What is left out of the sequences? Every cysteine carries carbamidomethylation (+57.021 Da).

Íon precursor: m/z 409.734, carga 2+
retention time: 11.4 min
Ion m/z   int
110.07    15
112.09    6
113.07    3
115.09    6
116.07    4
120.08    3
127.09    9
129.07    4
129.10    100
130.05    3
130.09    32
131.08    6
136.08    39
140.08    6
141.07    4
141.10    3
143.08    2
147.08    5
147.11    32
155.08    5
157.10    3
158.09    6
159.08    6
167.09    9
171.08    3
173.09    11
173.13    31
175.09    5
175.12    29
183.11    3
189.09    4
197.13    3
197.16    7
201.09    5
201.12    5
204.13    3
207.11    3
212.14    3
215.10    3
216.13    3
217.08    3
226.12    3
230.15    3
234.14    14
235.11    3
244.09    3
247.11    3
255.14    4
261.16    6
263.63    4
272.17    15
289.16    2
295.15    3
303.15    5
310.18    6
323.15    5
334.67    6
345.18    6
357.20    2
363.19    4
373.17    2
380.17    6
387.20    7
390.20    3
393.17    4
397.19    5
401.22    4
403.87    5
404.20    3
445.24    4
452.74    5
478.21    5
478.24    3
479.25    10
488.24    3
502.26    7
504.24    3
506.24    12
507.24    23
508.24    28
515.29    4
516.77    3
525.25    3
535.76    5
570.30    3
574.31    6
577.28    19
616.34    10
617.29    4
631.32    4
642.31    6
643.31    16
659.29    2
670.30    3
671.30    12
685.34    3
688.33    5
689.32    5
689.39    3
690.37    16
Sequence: KIVDESK (99%)
Monoisotopic mass: 817.4545 Da | Intensity explained: 29% | Bond coverage: 6 of 6 | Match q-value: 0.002 | From protein: Rod cGMP-specific 3',5'-cyclic phosphodiesterase subunit beta (PDE6B, P23439) | Location: 681-687 | Taxon: Bos taurus | Precursor neutral mass: 817.453 Da | Residues whose order the peaks leave open: none
Explained peaks:
y1-H2O 129.10
y1-NH3 130.09
y1 147.11
y2-H2O 216.13
y2 234.14
y3-H2O 345.18
y3 363.19
prec-NH3++ 401.22
y4 478.21
y5 577.28
y6 690.37

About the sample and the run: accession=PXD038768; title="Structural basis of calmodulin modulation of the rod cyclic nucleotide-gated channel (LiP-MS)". Sample species: Bos taurus. Sample details: material: rod outer segment membranes. Enzyme: trypsin. Recorded with HCD fragmentation (instrument: Orbitrap Exploris 480).